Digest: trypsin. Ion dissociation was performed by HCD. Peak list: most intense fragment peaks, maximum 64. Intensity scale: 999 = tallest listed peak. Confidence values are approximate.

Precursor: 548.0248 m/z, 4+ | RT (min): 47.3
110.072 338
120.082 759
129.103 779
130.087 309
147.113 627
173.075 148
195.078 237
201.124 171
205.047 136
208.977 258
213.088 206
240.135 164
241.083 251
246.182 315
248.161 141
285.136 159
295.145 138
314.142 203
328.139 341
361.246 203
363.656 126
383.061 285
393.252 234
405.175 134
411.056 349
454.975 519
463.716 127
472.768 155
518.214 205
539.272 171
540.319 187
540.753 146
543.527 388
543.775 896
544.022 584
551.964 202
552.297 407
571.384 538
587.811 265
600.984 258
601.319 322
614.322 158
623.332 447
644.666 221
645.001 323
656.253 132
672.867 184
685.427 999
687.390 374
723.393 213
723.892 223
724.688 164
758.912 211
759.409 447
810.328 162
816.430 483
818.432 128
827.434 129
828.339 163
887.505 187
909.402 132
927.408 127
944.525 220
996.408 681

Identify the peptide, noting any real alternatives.
QEMFHATVATEKEFFFVK [99%]

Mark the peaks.
110.072 is immonium H, 120.082 is immonium F, 129.103 is y1-H2O, 130.087 is y1-NH3, 147.113 is y1, 201.124 is internal TV, 241.083 is b2-NH3, 246.182 is y2, 285.136 is internal FH, 295.145 is internal FF, 328.139 is b5-H2O 2+, 363.656 is b6-H2O 2+, 393.252 is y3, 463.716 is b8-H2O 2+, 472.768 is y7 2+, 518.214 is b4-H2O, 540.319 is y4, 543.527 is precursor-H2O 4+, 543.775 is precursor-NH3 4+, 544.022 is precursor-NH3 4+ isotope, 551.964 is y14 3+, 587.811 is y9 2+, 600.984 is y15 3+, 601.319 is y15 3+ isotope, 614.322 is y10-H2O 2+, 623.332 is y10 2+, 644.666 is y16 3+, 645.001 is y16 3+ isotope, 656.253 is b5-NH3, 672.867 is y11 2+, 687.390 is y5, 723.393 is y12 2+, 723.892 is y12 2+ isotope, 758.912 is y13 2+, 816.430 is y6, 818.432 is y14-H2O 2+, 827.434 is y14 2+, 828.339 is b7-NH3, 927.408 is b8-NH3, 944.525 is y7